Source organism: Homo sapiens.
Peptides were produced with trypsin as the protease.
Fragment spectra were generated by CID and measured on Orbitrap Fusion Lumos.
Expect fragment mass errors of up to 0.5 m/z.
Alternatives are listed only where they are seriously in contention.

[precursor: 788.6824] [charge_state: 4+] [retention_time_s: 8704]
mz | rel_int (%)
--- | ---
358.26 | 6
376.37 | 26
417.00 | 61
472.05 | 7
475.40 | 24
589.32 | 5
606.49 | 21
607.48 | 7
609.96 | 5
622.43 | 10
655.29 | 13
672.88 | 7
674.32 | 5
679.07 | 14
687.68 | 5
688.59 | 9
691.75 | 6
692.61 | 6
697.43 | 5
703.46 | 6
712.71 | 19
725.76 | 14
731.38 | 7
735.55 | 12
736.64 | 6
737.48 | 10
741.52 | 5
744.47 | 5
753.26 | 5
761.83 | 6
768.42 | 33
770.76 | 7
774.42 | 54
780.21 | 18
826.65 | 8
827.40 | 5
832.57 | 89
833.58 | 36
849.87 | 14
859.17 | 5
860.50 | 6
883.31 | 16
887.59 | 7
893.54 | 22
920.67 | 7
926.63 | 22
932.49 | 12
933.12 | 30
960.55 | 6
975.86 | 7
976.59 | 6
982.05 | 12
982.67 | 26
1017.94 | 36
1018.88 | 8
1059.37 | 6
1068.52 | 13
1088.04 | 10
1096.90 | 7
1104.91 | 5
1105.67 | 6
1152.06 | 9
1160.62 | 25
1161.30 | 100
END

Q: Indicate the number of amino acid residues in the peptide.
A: It has 25 residues.

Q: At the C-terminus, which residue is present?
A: K (lysine).

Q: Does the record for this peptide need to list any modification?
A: Yes, record a TMT 6/10/11-plex tag on K10 and a TMT 6/10/11-plex tag on K25.

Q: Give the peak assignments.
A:
y1 +K[+229.1629]	376.37
y2 +V	475.40
y3 +M	606.49
y4 +E	735.55
y5 +P	832.57
y5++	417.00
y6 +Q	960.55
b13++	826.65
b14++ +L	883.31
b15++ +V	932.49
b15+++	622.43
b16++ +V	982.05
b16+++	655.29
b17+++ +A	679.07
b18++ +T	1068.52
b19++ +G	1096.90
b20++ +Q	1160.62
b20+++	774.42
b22+++ +PE	849.87
b24+++ +MV	926.63
b11++ or b18+++	712.71
a7 or b20-H2O+++	768.42
y15++ or b23+++	893.54
b17++ or y24+++	1017.94
y3 isotope	607.48
y4 isotope	736.64
y5 isotope	833.58

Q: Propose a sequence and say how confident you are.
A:
- TAHLDEEVNK[+229.1629]GDILVVATGQPEMVK[+229.1629] 99%

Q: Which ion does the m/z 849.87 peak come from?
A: m/z 849.87 is assigned as b22+++, that is, the first 22 residues (TAHLDEEVNKGDILVVATGQPE), charge 3+.

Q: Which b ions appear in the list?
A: b13, b14, b15, b16, b17, b18, b19, b20, b22 and b24.